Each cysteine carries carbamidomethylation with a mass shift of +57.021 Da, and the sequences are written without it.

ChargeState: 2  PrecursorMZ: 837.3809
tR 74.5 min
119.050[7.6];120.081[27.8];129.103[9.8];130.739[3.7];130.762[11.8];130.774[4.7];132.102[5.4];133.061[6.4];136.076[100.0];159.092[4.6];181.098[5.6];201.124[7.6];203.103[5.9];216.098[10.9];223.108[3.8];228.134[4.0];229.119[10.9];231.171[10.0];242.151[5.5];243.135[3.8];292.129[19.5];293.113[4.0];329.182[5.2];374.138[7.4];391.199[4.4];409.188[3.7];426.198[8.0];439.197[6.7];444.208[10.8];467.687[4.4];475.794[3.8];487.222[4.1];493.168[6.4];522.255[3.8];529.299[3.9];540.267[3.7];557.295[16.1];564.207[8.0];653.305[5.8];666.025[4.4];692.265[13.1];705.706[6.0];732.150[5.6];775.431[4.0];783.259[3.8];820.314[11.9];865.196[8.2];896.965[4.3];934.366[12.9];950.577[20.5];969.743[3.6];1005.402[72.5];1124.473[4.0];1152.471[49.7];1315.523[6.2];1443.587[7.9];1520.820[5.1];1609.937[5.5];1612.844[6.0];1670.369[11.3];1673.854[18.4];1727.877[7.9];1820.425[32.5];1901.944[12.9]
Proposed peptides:
1. (-17.03)-QHDEAQQNAFYQVL [almost certain]
Modifications: cyclisation to pyroglutamate on the N-terminus | Explained intensity: 51% | Cleavages seen: 9 of 13 | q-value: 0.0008 | Protein: Immunoglobulin G-binding protein A (spa, P38507) | Taxon: Staphylococcus aureus | Measured neutral mass: 1672.747 Da | Residues whose order the peaks leave open: Q1-E4, Q7-N8
Ions assigned:
| m/z | ion |
|---|---|
| 132.102 | y1 +L |
| 231.171 | y2 +V |
| 493.168 | b4 |
| 564.207 | b5 +A |
| 692.265 | b6 +Q |
| 934.366 | b8 +QN |
| 467.687 | b8^2 |
| 1005.402 | b9 +A |
| 1152.471 | b10 +F |
| 1315.523 | b11 +Y |
| 1443.587 | b12 +Q |
| 1124.473 | a10 |
| 228.134 | int(QV) |
| 292.129 | int(YQ) |
| 391.199 | int(YQV) |
| 439.197 | int(FYQ) |
| 120.081 | imm. F |
| 136.076 | imm. Y |

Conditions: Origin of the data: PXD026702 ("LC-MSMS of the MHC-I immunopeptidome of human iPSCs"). Species sampled: Homo sapiens. These peptides were analyzed without prior protease digestion. Mass spectrometer: Q Exactive HF.